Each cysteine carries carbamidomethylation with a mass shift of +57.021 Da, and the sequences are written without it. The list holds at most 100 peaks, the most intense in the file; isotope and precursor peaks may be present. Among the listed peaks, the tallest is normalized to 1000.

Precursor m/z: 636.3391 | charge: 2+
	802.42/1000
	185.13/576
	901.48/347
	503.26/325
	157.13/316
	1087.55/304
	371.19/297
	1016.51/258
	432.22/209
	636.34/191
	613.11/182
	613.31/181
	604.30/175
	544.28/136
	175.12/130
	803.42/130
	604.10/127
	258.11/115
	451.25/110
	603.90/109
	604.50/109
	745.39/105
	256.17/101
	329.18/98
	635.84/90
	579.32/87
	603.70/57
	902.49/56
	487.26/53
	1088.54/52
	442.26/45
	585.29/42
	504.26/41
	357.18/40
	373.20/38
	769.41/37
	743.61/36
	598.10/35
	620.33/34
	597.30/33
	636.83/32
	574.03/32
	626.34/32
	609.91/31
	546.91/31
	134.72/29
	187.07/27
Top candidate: LAADVGK[+114.0429]AGAER, probability 0.99
Monoisotopic mass: 1270.6630 Da
Precursor error: +0.5 ppm
Explained intensity: 74%
Protein: ADP/ATP translocase 2 (Slc25a5, P51881)
Taxon: Mus musculus
Observed mass: 1270.664 Da
Marked peaks:
157.13: a2
175.12: y1
185.13: b2
187.07: AD internal
256.17: b3
258.11: AAD internal
357.18: AADV internal
371.19: b4
373.20: y6^2
432.22: y4
451.25: y8^2
503.26: y5
504.26: y5 13C
544.28: y10^2
636.34: p^2
745.39: y6
769.41: b7
802.42: y7
803.42: y7 13C
901.48: y8
902.49: y8 13C
1016.51: y9
1087.55: y10

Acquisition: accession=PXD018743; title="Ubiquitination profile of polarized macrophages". The specimen is from Mus musculus. Conditions of this sample: material: macrophages; treatment: vehicle (PBS); extract: K-ε-GG ubiquitin remnant peptide enrichment. Protease for the digest: trypsin. Spectra from Q Exactive, fragmentation method HCD.